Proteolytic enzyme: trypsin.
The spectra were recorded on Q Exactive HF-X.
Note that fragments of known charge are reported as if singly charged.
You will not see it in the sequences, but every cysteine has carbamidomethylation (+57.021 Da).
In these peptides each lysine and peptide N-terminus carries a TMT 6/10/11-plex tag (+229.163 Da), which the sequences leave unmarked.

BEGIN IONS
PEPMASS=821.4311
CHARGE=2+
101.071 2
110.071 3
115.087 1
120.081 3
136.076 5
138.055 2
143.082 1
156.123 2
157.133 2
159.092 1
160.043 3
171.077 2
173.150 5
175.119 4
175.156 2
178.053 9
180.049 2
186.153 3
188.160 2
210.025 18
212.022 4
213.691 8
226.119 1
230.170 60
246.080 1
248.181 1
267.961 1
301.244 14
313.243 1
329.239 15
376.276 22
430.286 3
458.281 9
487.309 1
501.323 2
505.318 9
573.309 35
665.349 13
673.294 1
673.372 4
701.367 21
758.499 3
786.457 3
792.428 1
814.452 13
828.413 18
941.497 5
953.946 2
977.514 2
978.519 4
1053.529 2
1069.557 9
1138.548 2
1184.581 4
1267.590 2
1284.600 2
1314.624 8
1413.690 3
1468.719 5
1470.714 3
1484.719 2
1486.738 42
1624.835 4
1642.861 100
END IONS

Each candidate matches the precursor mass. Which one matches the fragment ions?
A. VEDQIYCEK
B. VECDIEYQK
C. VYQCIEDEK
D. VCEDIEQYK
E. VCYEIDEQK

A, VEDQIYCEK. Count of matched b and y ions: 13 for A, 5 for B, 3 for C, 2 for D and 3 for E.

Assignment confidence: 99%
Labelled peaks:
- immonium Q, 101.07
- immonium Y, 136.08
- whole tag, 230.17
- a1+, 301.24
- b1+, 329.24
- y1+, 376.28
- a2+, 430.29
- b2+, 458.28
- y2-H2O+, 487.31
- y2+, 505.32
- b3+, 573.31
- y3+, 665.35
- a4+, 673.37
- b4+, 701.37
- a5+, 786.46
- b5+, 814.45
- y4+, 828.41
- y5+, 941.50
- b6+, 977.51
- y6+, 1069.56
- y7+, 1184.58